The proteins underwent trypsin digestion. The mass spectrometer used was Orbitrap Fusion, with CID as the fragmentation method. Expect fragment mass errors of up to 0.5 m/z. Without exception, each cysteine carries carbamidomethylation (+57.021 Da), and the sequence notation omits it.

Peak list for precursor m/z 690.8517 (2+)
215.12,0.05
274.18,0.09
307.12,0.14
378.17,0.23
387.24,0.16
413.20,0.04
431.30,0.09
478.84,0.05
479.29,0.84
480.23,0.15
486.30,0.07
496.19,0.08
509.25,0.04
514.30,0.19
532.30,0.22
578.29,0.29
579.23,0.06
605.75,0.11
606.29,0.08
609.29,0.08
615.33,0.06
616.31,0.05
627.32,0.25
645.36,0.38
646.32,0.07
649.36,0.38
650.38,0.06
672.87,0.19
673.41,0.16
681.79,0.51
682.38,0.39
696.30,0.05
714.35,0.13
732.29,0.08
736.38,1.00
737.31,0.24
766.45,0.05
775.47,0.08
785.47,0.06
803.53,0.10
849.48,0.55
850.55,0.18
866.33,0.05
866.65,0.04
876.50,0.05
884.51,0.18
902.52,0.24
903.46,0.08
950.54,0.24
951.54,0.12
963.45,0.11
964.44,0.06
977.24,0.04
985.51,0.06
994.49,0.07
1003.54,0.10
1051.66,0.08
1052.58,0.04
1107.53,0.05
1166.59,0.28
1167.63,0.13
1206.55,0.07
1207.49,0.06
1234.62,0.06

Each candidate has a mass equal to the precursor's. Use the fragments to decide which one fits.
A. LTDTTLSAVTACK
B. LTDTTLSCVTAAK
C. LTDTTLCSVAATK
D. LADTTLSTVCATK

Selected: A, LTDTTLSAVTACK. Matched ions (b and y): 19 for A, 12 for B, 10 for C and 7 for D.

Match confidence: 99%
Peak assignments:
mz,ion
215.12,b2
307.12,y2
378.17,y3
413.20,b4-H2O
431.30,b4
479.29,y4
480.23,y4 isotope
514.30,b5-H2O
532.30,b5
578.29,y5
579.23,y5 isotope
627.32,b6-H2O
645.36,b6
646.32,b6 isotope
649.36,y6
650.38,y6 isotope
681.79,precursor-H2O++
714.35,b7-H2O
732.29,b7
736.38,y7
737.31,y7 isotope
775.47,a8
785.47,b8-H2O
803.53,b8
849.48,y8
850.55,y8 isotope
884.51,b9-H2O
902.52,b9
903.46,b9 isotope
950.54,y9
951.54,y9 isotope
985.51,b10-H2O
1003.54,b10
1051.66,y10
1052.58,y10 isotope
1166.59,y11
1167.63,y11 isotope
1206.55,a12
1234.62,b12